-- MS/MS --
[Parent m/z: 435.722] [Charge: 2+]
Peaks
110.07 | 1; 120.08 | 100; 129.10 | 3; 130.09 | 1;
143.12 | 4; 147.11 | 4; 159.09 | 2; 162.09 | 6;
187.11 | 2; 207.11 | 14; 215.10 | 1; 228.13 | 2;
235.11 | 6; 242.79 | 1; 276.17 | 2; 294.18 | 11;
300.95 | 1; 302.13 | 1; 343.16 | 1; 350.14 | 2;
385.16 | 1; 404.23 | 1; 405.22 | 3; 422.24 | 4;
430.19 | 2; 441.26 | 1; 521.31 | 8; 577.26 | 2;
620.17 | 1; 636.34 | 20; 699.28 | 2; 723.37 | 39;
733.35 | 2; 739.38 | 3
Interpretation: FSDVQFK
Match confidence: almost certain
Modified residues: none
Matched intensity: 89%
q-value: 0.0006
Source protein: X-ray repair cross-complementing protein 6 (XRCC6, P12956)
Organism: Homo sapiens
Order not fixed by the main ion series: none
Peak identities: 120.08 is F immonium, 129.10 is y1-H2O+, 130.09 is y1-NH3+, 147.11 is y1+, 187.11 is DV-CO internal, 207.11 is a2+, 215.10 is DV internal, 228.13 is VQ internal, 235.11 is b2+, 276.17 is y2-H2O+, 294.18 is y2+, 343.16 is DVQ internal, 350.14 is b3+, 404.23 is y3-H2O+, 405.22 is y3-NH3+, 422.24 is y3+, 430.19 is SDVQ internal, 521.31 is y4+, 577.26 is b5+, 636.34 is y5+, 723.37 is y6+

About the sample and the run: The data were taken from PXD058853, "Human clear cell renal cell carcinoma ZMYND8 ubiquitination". Organism of origin: Homo sapiens. Recorded for this sample: strain: HEK293T; material: cell lysate immunoprecipitate; genotype: overexpression of tagged ZMYND8, ubiquitin and SPOP. Proteins were proteolysed with trypsin. Tandem mass spectra were obtained on LTQ Orbitrap Elite. The software merged each recognised isotope cluster into one peak at charge 1.